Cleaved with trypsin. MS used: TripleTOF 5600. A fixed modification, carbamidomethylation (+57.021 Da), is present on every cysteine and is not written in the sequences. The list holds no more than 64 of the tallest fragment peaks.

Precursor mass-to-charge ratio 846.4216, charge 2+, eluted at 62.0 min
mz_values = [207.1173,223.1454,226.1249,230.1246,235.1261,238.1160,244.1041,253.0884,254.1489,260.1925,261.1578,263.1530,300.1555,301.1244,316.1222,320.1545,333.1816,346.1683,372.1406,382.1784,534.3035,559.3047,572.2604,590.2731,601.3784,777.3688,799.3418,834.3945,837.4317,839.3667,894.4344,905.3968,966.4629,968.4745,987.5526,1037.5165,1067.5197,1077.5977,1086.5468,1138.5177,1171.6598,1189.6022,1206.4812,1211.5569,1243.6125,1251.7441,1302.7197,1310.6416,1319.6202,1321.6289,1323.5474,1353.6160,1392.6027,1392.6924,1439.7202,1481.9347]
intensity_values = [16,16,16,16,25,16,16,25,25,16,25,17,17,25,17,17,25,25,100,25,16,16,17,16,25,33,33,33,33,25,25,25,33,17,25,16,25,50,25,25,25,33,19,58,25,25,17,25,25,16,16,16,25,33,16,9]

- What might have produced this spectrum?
  HDHLSWEWNLNIK [0.98]

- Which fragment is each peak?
  253.09 = b2; 260.19 = y2; 372.14 = b3-H2O; 572.26 = b5-H2O; 590.27 = b5; 601.38 = y5; 905.40 = b7; 1189.60 = y9; 1439.72 = y11